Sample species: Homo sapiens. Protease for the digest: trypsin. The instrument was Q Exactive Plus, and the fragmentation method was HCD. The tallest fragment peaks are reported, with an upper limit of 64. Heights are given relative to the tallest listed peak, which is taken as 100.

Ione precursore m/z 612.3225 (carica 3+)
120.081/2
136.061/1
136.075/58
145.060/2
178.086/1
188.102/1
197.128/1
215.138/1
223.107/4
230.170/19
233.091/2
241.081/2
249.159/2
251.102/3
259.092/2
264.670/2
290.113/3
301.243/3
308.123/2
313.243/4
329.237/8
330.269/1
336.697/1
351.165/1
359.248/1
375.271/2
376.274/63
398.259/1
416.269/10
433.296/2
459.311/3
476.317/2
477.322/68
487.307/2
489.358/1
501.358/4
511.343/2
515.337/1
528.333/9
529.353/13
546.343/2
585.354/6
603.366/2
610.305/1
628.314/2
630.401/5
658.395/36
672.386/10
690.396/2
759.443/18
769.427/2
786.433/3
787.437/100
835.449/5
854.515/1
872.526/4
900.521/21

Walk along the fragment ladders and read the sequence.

Converting the precursor at m/z 612.3225 (3+) to neutral mass gives 1833.946 Da.

Beginning at water plus a proton (19.018), read the y ions from the C-terminus:
y1 376.274: +357.256 = K(+229.16)
y2 477.322: +101.048 = T
y3 628.314: +150.992 = C(+47.98)
From the final y ion to the full peptide (MH+): 1206.64 = an unassigned stretch

The b ladder begins at 1.007 (a proton) and is read from the N-terminus:
b1 329.237: +328.230 = V with the terminal +229.16
b2 416.269: +87.032 = S
b3 529.353: +113.084 = L/I
b4 658.395: +129.042 = E
b5 787.437: +129.042 = E
b6 900.521: +113.084 = L/I

Joining the ladders at b 900.521 and y 628.314: 307.13 = an unassigned stretch

Reading, N- to C-terminus: (tmt)-VSLEEL<307.13>C(triox)TK(tmt) (unresolved stretches are given as masses). Leu and Ile weigh the same, so both are written L.

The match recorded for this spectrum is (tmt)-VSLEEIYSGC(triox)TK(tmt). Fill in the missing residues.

- YSG: calculated 307.117, observed 307.13
Peptide mass: 1833.944 Da (calculated).

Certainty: 90%
Peaks accounted for:
  136.075 Imm-Y
  145.060 internal SG
  223.107 internal YS-CO
  230.170 cleaved tag
  233.091 internal YS-H2O
  241.081 internal EE-H2O
  251.102 internal YS
  259.092 internal EE
  290.113 internal YSG-H2O
  301.243 a1
  308.123 internal YSG
  329.237 b1
  359.248 y1-NH3
  376.274 y1
  398.259 b2-H2O
  416.269 b2
  459.311 y2-H2O
  477.322 y2
  501.358 a3
  511.343 b3-H2O
  529.353 b3
  610.305 y3-H2O
  628.314 y3
  630.401 a4
  658.395 b4
  759.443 a5
  769.427 b5-H2O
  787.437 b5
  872.526 a6
  900.521 b6